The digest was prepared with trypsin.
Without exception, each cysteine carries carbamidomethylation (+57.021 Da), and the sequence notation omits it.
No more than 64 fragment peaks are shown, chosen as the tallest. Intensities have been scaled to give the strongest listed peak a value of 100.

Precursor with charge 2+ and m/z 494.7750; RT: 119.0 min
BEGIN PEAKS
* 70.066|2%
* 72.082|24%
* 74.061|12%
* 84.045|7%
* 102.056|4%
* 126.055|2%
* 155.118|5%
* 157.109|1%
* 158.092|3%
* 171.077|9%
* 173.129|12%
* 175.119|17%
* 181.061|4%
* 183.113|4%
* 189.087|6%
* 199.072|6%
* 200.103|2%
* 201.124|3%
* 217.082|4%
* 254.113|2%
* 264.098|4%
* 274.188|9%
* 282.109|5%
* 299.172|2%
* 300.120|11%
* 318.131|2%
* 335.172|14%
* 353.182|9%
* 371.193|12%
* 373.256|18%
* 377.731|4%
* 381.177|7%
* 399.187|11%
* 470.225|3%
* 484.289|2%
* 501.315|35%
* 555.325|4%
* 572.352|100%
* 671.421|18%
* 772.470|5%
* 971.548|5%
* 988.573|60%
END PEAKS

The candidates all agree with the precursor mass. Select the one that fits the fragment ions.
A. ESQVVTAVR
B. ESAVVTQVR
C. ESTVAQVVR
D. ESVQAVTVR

ESTVAQVVR, option C. A count of matched b and y ions gives 4 for A, 4 for B, 9 for C and 4 for D.

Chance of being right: 99%
Fragment ions:
| m/z | ion |
|---|---|
| 572.35 | y5 |
| 501.32 | y4 |
| 72.08 | imm V |
| 671.42 | y6 |
| 373.26 | y3 |
| 175.12 | y1 |
| 173.13 | TV-28 internal |
| 74.06 | imm T |
| 399.19 | b4-18 |
| 300.12 | b3-18 |
| 274.19 | y2 |
| 84.05 | imm E-18 |
| 189.09 | a2 |
| 199.07 | b2-18 |
| 772.47 | y7 |
| 217.08 | b2 |
| 183.11 | TV-18 internal |
| 555.33 | y5-17 |
| 102.06 | a1 |
| 377.73 | y7-18^2 |
| 201.12 | TV internal |
| 470.23 | b5-18 |
| 158.09 | y1-17 |
| 318.13 | b3 |
| 299.17 | VAQ internal |
| 484.29 | y4-17 |
| 200.10 | AQ internal |
| 157.11 | y1-18 |